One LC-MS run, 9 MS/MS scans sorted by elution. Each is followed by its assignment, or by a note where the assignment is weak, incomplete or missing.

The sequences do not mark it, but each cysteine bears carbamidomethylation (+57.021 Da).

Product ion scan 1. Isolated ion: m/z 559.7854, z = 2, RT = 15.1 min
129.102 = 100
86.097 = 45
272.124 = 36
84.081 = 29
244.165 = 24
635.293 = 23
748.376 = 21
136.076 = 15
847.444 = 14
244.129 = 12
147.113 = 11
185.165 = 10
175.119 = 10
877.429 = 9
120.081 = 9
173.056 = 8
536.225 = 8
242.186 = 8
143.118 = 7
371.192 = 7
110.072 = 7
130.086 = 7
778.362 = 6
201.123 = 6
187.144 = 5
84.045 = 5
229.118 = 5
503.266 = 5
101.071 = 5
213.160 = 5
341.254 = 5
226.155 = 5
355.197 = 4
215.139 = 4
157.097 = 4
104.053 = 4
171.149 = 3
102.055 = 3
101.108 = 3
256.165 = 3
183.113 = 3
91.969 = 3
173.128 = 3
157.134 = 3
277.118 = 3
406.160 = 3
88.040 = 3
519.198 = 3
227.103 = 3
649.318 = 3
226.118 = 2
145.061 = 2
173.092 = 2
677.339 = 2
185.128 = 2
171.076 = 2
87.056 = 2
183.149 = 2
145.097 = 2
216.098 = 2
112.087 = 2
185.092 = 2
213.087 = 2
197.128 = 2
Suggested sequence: DGVVIVNCSR
Confidence: 99%
Also possible: none
Ion assignments:
129.102 = 100 <n/a>
86.097 = 45 <immonium L/I>
272.124 = 36 <b3>
84.081 = 29 <n/a>
244.165 = 24 <n/a>
635.293 = 23 <y5>
748.376 = 21 <y6>
136.076 = 15 <n/a>
847.444 = 14 <y7>
244.129 = 12 <a3>
147.113 = 11 <n/a>
185.165 = 10 <n/a>
175.119 = 10 <y1>
877.429 = 9 <n/a>
120.081 = 9 <n/a>
173.056 = 8 <b2>
536.225 = 8 <y4>
242.186 = 8 <n/a>
143.118 = 7 <n/a>
371.192 = 7 <b4>
110.072 = 7 <n/a>
130.086 = 7 <n/a>
778.362 = 6 <n/a>
201.123 = 6 <n/a>
187.144 = 5 <n/a>
84.045 = 5 <n/a>
229.118 = 5 <n/a>
503.266 = 5 <n/a>
101.071 = 5 <n/a>
213.160 = 5 <n/a>
341.254 = 5 <n/a>
226.155 = 5 <n/a>
355.197 = 4 <n/a>
215.139 = 4 <n/a>
157.097 = 4 <n/a>
104.053 = 4 <n/a>
171.149 = 3 <n/a>
102.055 = 3 <n/a>
101.108 = 3 <n/a>
256.165 = 3 <int GVV>
183.113 = 3 <n/a>
91.969 = 3 <n/a>
173.128 = 3 <n/a>
157.134 = 3 <n/a>
277.118 = 3 <n/a>
406.160 = 3 <n/a>
88.040 = 3 <a1>
519.198 = 3 <y4-NH3>
227.103 = 3 <n/a>
649.318 = 3 <n/a>
226.118 = 2 <n/a>
145.061 = 2 <a2>
173.092 = 2 <n/a>
677.339 = 2 <n/a>
185.128 = 2 <n/a>
171.076 = 2 <n/a>
87.056 = 2 <immonium N>
183.149 = 2 <n/a>
145.097 = 2 <n/a>
216.098 = 2 <n/a>
112.087 = 2 <immonium R-NH3>
185.092 = 2 <n/a>
213.087 = 2 <n/a>
197.128 = 2 <n/a>

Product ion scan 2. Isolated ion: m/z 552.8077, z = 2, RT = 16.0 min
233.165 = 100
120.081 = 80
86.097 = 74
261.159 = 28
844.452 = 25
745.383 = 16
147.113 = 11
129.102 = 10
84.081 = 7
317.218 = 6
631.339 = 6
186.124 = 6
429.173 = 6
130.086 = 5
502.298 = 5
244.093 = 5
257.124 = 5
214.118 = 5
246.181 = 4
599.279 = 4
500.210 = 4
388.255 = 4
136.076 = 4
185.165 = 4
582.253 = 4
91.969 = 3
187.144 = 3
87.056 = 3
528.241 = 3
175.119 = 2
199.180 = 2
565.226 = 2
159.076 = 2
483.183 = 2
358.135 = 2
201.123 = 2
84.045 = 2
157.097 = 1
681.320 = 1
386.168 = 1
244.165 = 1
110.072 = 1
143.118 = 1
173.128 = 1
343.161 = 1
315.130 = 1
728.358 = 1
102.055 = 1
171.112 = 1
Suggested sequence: unassigned

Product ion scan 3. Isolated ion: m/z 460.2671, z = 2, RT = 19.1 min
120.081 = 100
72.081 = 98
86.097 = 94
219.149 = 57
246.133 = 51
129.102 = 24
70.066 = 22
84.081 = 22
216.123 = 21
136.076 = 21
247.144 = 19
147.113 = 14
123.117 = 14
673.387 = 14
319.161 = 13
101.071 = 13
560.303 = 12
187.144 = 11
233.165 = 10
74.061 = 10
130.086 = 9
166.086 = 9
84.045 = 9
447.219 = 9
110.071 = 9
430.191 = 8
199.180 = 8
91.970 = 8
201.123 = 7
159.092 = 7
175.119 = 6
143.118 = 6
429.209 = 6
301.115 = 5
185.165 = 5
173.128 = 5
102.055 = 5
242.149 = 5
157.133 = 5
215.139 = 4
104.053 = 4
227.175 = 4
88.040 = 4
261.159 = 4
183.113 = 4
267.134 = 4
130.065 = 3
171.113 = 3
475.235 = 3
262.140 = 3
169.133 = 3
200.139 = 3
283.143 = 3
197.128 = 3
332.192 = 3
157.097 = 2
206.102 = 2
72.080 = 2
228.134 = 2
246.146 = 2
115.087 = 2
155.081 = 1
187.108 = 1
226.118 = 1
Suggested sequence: VFLIQGDK
Confidence: 95%
Also possible: none
Ion assignments:
120.081 = 100 <immonium F>
72.081 = 98 <immonium V>
86.097 = 94 <immonium L/I>
219.149 = 57 <a2>
246.133 = 51 <n/a>
129.102 = 24 <y1-H2O>
70.066 = 22 <n/a>
84.081 = 22 <immonium K-NH3>
216.123 = 21 <n/a>
136.076 = 21 <n/a>
247.144 = 19 <b2>
147.113 = 14 <y1>
123.117 = 14 <n/a>
673.387 = 14 <y6>
319.161 = 13 <y3>
101.071 = 13 <immonium Q>
560.303 = 12 <y5>
187.144 = 11 <n/a>
233.165 = 10 <int FL-CO>
74.061 = 10 <n/a>
130.086 = 9 <y1-NH3>
166.086 = 9 <n/a>
84.045 = 9 <immonium Q-NH3>
447.219 = 9 <y4>
110.071 = 9 <n/a>
430.191 = 8 <y4-NH3>
199.180 = 8 <int LI-CO>
91.970 = 8 <n/a>
201.123 = 7 <n/a>
159.092 = 7 <n/a>
175.119 = 6 <n/a>
143.118 = 6 <n/a>
429.209 = 6 <y4-H2O>
301.115 = 5 <int QGD>
185.165 = 5 <n/a>
173.128 = 5 <n/a>
102.055 = 5 <n/a>
242.149 = 5 <int IQ>
157.133 = 5 <n/a>
215.139 = 4 <n/a>
104.053 = 4 <n/a>
227.175 = 4 <int LI>
88.040 = 4 <immonium D>
261.159 = 4 <int FL>
183.113 = 4 <n/a>
267.134 = 4 <n/a>
130.065 = 3 <n/a>
171.113 = 3 <n/a>
475.235 = 3 <n/a>
262.140 = 3 <y2>
169.133 = 3 <n/a>
200.139 = 3 <n/a>
283.143 = 3 <n/a>
197.128 = 3 <n/a>
332.192 = 3 <n/a>
157.097 = 2 <n/a>
206.102 = 2 <n/a>
72.080 = 2 <n/a>
228.134 = 2 <n/a>
246.146 = 2 <n/a>
115.087 = 2 <n/a>
155.081 = 1 <n/a>
187.108 = 1 <n/a>
226.118 = 1 <n/a>

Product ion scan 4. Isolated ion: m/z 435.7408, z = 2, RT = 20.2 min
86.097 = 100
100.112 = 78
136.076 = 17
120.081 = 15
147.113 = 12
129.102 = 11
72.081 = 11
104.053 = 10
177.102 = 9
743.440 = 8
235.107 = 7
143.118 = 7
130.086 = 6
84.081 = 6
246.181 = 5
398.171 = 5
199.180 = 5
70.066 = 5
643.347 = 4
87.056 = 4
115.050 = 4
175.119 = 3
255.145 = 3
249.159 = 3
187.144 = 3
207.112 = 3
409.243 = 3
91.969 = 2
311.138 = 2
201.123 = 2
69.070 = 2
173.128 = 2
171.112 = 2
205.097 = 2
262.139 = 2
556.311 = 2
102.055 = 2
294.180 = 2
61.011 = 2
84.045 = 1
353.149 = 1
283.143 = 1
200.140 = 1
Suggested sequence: NISFYVK
Confidence: 65%
Also possible: SGLGFYVK (20%); none of these (15%)
Ion assignments for the first candidate:
86.097 = 100 <immonium L/I>
100.112 = 78 <n/a>
136.076 = 17 <immonium Y>
120.081 = 15 <immonium F>
147.113 = 12 <y1>
129.102 = 11 <y1-H2O>
72.081 = 11 <immonium V>
104.053 = 10 <n/a>
177.102 = 9 <n/a>
743.440 = 8 <n/a>
235.107 = 7 <int SF>
143.118 = 7 <n/a>
130.086 = 6 <y1-NH3>
84.081 = 6 <immonium K-NH3>
246.181 = 5 <y2>
398.171 = 5 <int SFY>
199.180 = 5 <n/a>
70.066 = 5 <n/a>
643.347 = 4 <y5>
87.056 = 4 <a1>
115.050 = 4 <n/a>
175.119 = 3 <n/a>
255.145 = 3 <n/a>
249.159 = 3 <n/a>
187.144 = 3 <n/a>
207.112 = 3 <int SF-CO>
409.243 = 3 <y3>
91.969 = 2 <n/a>
311.138 = 2 <int FY>
201.123 = 2 <int IS>
69.070 = 2 <n/a>
173.128 = 2 <int IS-CO>
171.112 = 2 <n/a>
205.097 = 2 <n/a>
262.139 = 2 <n/a>
556.311 = 2 <y4>
102.055 = 2 <n/a>
294.180 = 2 <n/a>
61.011 = 2 <n/a>
84.045 = 1 <n/a>
353.149 = 1 <n/a>
283.143 = 1 <int FY-CO>
200.140 = 1 <a2>

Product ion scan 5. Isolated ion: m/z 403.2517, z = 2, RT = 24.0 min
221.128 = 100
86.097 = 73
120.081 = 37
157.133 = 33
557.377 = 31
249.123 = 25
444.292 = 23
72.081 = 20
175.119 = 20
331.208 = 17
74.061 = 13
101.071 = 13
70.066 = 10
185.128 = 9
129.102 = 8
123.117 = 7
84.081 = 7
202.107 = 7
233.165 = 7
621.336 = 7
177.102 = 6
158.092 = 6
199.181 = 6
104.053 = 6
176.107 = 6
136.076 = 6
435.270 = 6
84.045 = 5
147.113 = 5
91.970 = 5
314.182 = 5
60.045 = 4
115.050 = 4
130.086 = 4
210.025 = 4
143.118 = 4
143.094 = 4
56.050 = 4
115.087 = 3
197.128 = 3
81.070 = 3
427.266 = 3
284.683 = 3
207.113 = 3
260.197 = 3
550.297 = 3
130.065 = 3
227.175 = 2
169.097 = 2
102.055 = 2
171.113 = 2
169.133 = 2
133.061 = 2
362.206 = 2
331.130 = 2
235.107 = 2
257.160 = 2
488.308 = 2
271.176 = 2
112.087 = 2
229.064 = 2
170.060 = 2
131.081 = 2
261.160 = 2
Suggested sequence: TFLLGVR
Confidence: 45%
Also possible: none of these (55%)
Ion assignments:
221.128 = 100 <a2>
86.097 = 73 <immonium L/I>
120.081 = 37 <immonium F>
157.133 = 33 <n/a>
557.377 = 31 <y5>
249.123 = 25 <b2>
444.292 = 23 <y4>
72.081 = 20 <immonium V>
175.119 = 20 <y1>
331.208 = 17 <y3>
74.061 = 13 <a1>
101.071 = 13 <n/a>
70.066 = 10 <n/a>
185.128 = 9 <n/a>
129.102 = 8 <n/a>
123.117 = 7 <n/a>
84.081 = 7 <n/a>
202.107 = 7 <n/a>
233.165 = 7 <int FL-CO>
621.336 = 7 <n/a>
177.102 = 6 <n/a>
158.092 = 6 <y1-NH3>
199.181 = 6 <int LL-CO>
104.053 = 6 <n/a>
176.107 = 6 <n/a>
136.076 = 6 <n/a>
435.270 = 6 <n/a>
84.045 = 5 <n/a>
147.113 = 5 <n/a>
91.970 = 5 <n/a>
314.182 = 5 <y3-NH3>
60.045 = 4 <n/a>
115.050 = 4 <n/a>
130.086 = 4 <n/a>
210.025 = 4 <n/a>
143.118 = 4 <int LG-CO>
143.094 = 4 <n/a>
56.050 = 4 <n/a>
115.087 = 3 <n/a>
197.128 = 3 <n/a>
81.070 = 3 <n/a>
427.266 = 3 <y4-NH3>
284.683 = 3 <n/a>
207.113 = 3 <n/a>
260.197 = 3 <n/a>
550.297 = 3 <n/a>
130.065 = 3 <n/a>
227.175 = 2 <int LL>
169.097 = 2 <n/a>
102.055 = 2 <n/a>
171.113 = 2 <int LG>
169.133 = 2 <n/a>
133.061 = 2 <n/a>
362.206 = 2 <b3>
331.130 = 2 <n/a>
235.107 = 2 <n/a>
257.160 = 2 <y2-NH3>
488.308 = 2 <n/a>
271.176 = 2 <n/a>
112.087 = 2 <immonium R-NH3>
229.064 = 2 <n/a>
170.060 = 2 <n/a>
131.081 = 2 <n/a>
261.160 = 2 <int FL>

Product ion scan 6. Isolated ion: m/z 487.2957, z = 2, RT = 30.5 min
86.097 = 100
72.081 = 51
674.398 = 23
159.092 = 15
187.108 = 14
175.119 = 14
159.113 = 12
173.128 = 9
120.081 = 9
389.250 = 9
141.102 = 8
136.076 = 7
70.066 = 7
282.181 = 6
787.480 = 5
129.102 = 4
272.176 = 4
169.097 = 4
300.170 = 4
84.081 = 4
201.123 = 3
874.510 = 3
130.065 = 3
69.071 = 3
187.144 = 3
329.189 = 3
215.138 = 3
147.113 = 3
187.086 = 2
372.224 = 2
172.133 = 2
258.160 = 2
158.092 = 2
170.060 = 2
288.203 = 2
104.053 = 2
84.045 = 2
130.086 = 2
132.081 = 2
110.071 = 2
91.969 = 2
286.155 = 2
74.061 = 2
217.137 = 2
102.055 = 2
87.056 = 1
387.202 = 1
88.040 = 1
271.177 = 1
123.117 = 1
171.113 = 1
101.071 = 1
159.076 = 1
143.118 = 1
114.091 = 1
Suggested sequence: VSIWVTLR
Confidence: 99%
Also possible: none
Ion assignments:
86.097 = 100 <immonium L/I>
72.081 = 51 <immonium V>
674.398 = 23 <y5>
159.092 = 15 <immonium W>
187.108 = 14 <b2>
175.119 = 14 <y1>
159.113 = 12 <a2>
173.128 = 9 <int SI-CO>
120.081 = 9 <n/a>
389.250 = 9 <y3>
141.102 = 8 <n/a>
136.076 = 7 <n/a>
70.066 = 7 <n/a>
282.181 = 6 <b3-H2O>
787.480 = 5 <y6>
129.102 = 4 <n/a>
272.176 = 4 <int IW-CO>
169.097 = 4 <b2-H2O>
300.170 = 4 <int IW>
84.081 = 4 <n/a>
201.123 = 3 <int SI>
874.510 = 3 <y7>
130.065 = 3 <n/a>
69.071 = 3 <n/a>
187.144 = 3 <int TL-CO>
329.189 = 3 <y5-NH3²⁺>
215.138 = 3 <int TL>
147.113 = 3 <n/a>
187.086 = 2 <n/a>
372.224 = 2 <y3-NH3>
172.133 = 2 <n/a>
258.160 = 2 <int WV-CO>
158.092 = 2 <y1-NH3>
170.060 = 2 <n/a>
288.203 = 2 <y2>
104.053 = 2 <n/a>
84.045 = 2 <n/a>
130.086 = 2 <n/a>
132.081 = 2 <n/a>
110.071 = 2 <n/a>
91.969 = 2 <n/a>
286.155 = 2 <int WV>
74.061 = 2 <immonium T>
217.137 = 2 <n/a>
102.055 = 2 <n/a>
87.056 = 1 <n/a>
387.202 = 1 <int SIW>
88.040 = 1 <n/a>
271.177 = 1 <y2-NH3>
123.117 = 1 <n/a>
171.113 = 1 <n/a>
101.071 = 1 <n/a>
159.076 = 1 <n/a>
143.118 = 1 <n/a>
114.091 = 1 <n/a>

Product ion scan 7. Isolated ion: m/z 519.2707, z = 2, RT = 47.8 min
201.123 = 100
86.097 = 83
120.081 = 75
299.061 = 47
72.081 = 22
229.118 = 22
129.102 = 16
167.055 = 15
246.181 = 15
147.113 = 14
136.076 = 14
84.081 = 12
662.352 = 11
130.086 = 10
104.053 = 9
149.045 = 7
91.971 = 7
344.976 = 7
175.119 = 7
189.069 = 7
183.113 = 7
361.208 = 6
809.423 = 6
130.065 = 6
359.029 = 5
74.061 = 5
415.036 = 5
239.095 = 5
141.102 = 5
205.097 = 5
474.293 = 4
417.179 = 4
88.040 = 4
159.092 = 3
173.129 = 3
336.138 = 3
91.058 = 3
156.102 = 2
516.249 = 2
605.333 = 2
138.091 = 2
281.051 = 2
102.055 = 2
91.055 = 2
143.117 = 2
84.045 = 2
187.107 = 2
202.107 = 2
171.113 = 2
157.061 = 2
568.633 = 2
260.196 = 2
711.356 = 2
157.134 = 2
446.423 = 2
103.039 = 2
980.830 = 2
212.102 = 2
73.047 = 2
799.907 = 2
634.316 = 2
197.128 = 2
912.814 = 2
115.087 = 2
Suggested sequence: none found

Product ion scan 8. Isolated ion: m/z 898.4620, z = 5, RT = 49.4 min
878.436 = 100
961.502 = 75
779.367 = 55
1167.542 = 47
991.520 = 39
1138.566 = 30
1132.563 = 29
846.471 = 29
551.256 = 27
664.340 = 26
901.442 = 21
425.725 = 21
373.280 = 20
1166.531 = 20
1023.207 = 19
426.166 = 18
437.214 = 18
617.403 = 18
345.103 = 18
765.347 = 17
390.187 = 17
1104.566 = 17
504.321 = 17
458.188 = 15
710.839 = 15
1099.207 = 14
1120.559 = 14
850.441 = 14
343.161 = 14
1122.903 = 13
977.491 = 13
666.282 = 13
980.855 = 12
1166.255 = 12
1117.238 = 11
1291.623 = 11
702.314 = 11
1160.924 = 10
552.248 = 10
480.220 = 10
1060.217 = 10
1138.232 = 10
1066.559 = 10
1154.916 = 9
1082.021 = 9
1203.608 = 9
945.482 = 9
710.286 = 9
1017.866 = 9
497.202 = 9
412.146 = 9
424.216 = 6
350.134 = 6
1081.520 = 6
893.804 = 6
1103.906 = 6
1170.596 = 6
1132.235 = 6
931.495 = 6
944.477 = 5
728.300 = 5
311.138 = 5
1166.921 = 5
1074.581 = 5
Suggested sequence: unknown

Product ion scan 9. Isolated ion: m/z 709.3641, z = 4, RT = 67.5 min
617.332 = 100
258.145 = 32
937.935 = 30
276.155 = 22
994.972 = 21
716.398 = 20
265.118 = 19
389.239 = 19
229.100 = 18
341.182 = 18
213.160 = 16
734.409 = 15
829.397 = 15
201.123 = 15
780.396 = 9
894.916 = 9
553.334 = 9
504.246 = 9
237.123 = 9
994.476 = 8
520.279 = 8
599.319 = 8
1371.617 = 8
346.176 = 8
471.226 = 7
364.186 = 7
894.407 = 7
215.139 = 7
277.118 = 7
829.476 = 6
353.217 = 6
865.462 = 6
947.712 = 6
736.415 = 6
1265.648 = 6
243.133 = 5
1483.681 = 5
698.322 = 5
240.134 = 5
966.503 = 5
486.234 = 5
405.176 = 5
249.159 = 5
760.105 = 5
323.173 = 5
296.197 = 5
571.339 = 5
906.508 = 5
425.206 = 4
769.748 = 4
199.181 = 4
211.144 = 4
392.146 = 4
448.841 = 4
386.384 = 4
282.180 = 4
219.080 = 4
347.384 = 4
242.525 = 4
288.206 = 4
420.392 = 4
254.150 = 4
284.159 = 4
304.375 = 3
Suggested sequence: VISAVTYIISMFEDDKELYPMIEK
Confidence: 99%
Also possible: none
Ion assignments:
617.332 = 100 <y5>
258.145 = 32 <y2-H2O>
937.935 = 30 <y15²⁺>
276.155 = 22 <y2>
994.972 = 21 <n/a>
716.398 = 20 <b7-H2O>
265.118 = 19 <int TY>
389.239 = 19 <y3>
229.100 = 18 <int PM>
341.182 = 18 <n/a>
213.160 = 16 <b2>
734.409 = 15 <b7>
829.397 = 15 <n/a>
201.123 = 15 <int IS>
780.396 = 9 <y6>
894.916 = 9 <y14²⁺ 13C>
553.334 = 9 <b6-H2O>
504.246 = 9 <n/a>
237.123 = 9 <int TY-CO>
994.476 = 8 <y16²⁺>
520.279 = 8 <y4>
599.319 = 8 <y5-H2O>
1371.617 = 8 <n/a>
346.176 = 8 <int VTY-H2O>
471.226 = 7 <int PMIE>
364.186 = 7 <int VTY>
894.407 = 7 <y14²⁺>
215.139 = 7 <int EL-CO>
277.118 = 7 <int FE>
829.476 = 6 <b8-H2O>
353.217 = 6 <b4-H2O>
865.462 = 6 <n/a>
947.712 = 6 <n/a>
736.415 = 6 <n/a>
1265.648 = 6 <y10>
243.133 = 5 <int EL>
1483.681 = 5 <n/a>
698.322 = 5 <n/a>
240.134 = 5 <n/a>
966.503 = 5 <n/a>
486.234 = 5 <n/a>
405.176 = 5 <n/a>
249.159 = 5 <n/a>
760.105 = 5 <n/a>
323.173 = 5 <n/a>
296.197 = 5 <n/a>
571.339 = 5 <b6>
906.508 = 5 <n/a>
425.206 = 4 <n/a>
769.748 = 4 <n/a>
199.181 = 4 <n/a>
211.144 = 4 <n/a>
392.146 = 4 <int FED>
448.841 = 4 <n/a>
386.384 = 4 <n/a>
282.180 = 4 <b3-H2O>
219.080 = 4 <int SM>
347.384 = 4 <n/a>
242.525 = 4 <n/a>
288.206 = 4 <n/a>
420.392 = 4 <n/a>
254.150 = 4 <n/a>
284.159 = 4 <n/a>
304.375 = 3 <n/a>

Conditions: For digestion, trypsin was used. The mass spectrometer used was Q Exactive, with HCD as the fragmentation method.